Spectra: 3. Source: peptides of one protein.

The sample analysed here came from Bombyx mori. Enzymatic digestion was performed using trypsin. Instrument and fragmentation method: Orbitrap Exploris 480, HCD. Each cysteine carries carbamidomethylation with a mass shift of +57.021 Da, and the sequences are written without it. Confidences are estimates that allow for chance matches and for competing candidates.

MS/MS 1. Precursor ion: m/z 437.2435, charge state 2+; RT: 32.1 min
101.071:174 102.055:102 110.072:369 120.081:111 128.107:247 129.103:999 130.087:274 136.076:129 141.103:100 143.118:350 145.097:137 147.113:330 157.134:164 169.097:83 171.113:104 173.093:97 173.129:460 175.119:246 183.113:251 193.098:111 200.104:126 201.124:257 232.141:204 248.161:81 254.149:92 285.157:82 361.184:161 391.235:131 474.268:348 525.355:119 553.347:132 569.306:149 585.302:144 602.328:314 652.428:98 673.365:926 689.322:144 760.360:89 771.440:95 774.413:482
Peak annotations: 175.119 = y1, 232.141 = y2, 361.184 = y3, 474.268 = y4, 602.328 = y5, 673.365 = y6, 774.413 = y7, 201.124 = b2, 585.302 = y5-NH3, 183.113 = b2-H2O, 254.149 = b3-H2O, 173.129 = a2, 145.097 = internal TA-CO, 173.093 = internal TA, 200.104 = internal AQ, 101.071 = Q immonium, 102.055 = E immonium
Peptide call: VTAQLEGR
How sure: 99%

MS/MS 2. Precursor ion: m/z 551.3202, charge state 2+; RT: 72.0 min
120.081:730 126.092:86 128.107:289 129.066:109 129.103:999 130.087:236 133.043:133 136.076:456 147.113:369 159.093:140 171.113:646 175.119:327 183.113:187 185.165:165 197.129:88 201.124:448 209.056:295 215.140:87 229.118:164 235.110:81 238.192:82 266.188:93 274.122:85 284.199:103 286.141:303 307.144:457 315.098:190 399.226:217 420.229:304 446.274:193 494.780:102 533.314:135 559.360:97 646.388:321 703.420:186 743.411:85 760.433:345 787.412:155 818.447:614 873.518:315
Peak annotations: 175.119 = y1, 446.274 = y4, 559.360 = y5, 646.388 = y6, 760.433 = y7, 873.518 = y8, 229.118 = b2, 743.411 = y7-NH3, 201.124 = a2
Peptide call: EVLNSITGIR
How sure: 99%

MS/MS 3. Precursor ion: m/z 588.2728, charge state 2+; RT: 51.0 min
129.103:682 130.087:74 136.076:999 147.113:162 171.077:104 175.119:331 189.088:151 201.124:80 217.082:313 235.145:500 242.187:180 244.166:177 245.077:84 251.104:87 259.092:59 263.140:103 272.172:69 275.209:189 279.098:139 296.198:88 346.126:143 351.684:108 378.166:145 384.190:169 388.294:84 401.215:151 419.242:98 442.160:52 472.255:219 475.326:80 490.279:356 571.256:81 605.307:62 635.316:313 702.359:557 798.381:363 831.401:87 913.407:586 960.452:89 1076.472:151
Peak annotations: 175.119 = y1, 401.215 = y3, 472.255 = y4, 635.316 = y5, 798.381 = y6, 913.407 = y7, 1076.472 = y8, 263.140 = b2, 378.166 = b3, 384.190 = y3-NH3, 235.145 = a2, 251.104 = internal YD-CO, 279.098 = internal YD, 442.160 = internal YDY, 136.076 = Y immonium
Peptide call: VYDYYAPER
How sure: 99%
Probably mixed in: TDEEPDAPFR/2 at m/z 588.76, with 217.082 = b2, 346.126 = b3, 419.242 = y3, 490.279 = y4, 605.307 = y5, 702.359 = y6, 831.401 = y7

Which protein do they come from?
CD109 antigen (A0A8R2M5Y3).